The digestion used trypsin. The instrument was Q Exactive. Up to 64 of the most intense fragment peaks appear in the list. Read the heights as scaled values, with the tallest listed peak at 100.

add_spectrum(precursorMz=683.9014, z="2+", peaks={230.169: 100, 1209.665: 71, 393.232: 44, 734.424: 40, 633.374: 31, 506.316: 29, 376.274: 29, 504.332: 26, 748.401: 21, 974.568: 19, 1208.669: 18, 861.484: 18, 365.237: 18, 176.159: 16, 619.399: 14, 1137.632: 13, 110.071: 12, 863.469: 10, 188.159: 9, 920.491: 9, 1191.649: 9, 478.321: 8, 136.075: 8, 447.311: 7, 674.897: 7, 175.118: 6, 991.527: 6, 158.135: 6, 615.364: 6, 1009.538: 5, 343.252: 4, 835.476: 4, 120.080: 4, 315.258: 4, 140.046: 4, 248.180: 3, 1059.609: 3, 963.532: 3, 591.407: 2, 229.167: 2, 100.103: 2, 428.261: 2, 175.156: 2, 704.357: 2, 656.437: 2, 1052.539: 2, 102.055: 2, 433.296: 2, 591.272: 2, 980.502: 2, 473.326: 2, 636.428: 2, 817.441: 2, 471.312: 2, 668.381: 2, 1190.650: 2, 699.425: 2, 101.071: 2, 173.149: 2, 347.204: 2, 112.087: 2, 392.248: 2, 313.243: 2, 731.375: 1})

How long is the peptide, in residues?
Number of residues: 8.

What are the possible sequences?
[TMT6plex]-YLLDEGAK[TMT6plex]
P(correct): 0.99

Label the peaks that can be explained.
y1+ 376.274
y2+ 447.311
y3+ 504.332
y4+ 633.374
y5+ 748.401
y6+ 861.484
y7+ 974.568
b1+ 393.232
b2+ 506.316
b3+ 619.399
b4+ 734.424
b5+ 863.469
b6+ 920.491
b7+ 991.527
y4-H2O+ 615.364
y5-NH3+ 731.375
a1+ 365.237
a2+ 478.321
a3+ 591.407
a5+ 835.476
a7+ 963.532
parent-H2O++ 674.897
E immonium 102.055
Y immonium 136.075
tag ion 230.169

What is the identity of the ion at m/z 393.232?
The signal at m/z 393.232 corresponds to b1+, namely the first residue (Y), charge 1+.

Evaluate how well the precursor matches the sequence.
Using the theoretical m/z of 683.9028, one obtains an error of -2.0 ppm.